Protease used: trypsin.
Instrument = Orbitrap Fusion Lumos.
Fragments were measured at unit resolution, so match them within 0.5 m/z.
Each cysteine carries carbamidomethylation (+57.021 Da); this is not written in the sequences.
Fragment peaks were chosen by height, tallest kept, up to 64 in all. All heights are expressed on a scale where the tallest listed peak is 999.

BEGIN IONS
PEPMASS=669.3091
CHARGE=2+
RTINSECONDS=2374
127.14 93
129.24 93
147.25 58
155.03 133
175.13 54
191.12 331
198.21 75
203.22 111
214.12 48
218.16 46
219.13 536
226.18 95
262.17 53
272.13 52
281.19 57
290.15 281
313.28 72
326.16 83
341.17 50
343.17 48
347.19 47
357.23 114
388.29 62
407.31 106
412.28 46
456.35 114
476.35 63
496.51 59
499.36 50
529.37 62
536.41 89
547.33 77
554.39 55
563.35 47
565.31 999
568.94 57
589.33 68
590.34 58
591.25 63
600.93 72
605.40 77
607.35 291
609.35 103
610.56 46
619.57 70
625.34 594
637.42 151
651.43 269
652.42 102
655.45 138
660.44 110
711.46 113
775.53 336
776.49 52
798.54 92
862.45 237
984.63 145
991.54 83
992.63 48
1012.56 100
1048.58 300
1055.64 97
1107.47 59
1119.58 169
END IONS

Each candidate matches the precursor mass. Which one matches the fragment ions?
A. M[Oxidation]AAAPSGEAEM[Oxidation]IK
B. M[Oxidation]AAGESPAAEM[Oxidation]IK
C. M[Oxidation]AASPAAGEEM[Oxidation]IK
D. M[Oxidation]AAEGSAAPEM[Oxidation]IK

Candidate B, M[Oxidation]AAGESPAAEM[Oxidation]IK. Ion types: b and y; matched: 8 for A, 17 for B, 7 for C and 12 for D.

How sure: 0.99
Explained peaks:
b2 219.13
y7 775.53
a2 191.12
y10 1048.58
y5 607.35
b3 290.15
y8 862.45
y11 1119.58
y3 407.31
y1-H2O 129.24
y4 536.41
y9 991.54
y5-H2O 589.33
b5 476.35
y7²⁺ 388.29
y9²⁺ 496.51
y1 147.25
a3 262.17
b3-H2O 272.13
y7+i 776.49
y9+i 992.63
b4 347.19
b6 563.35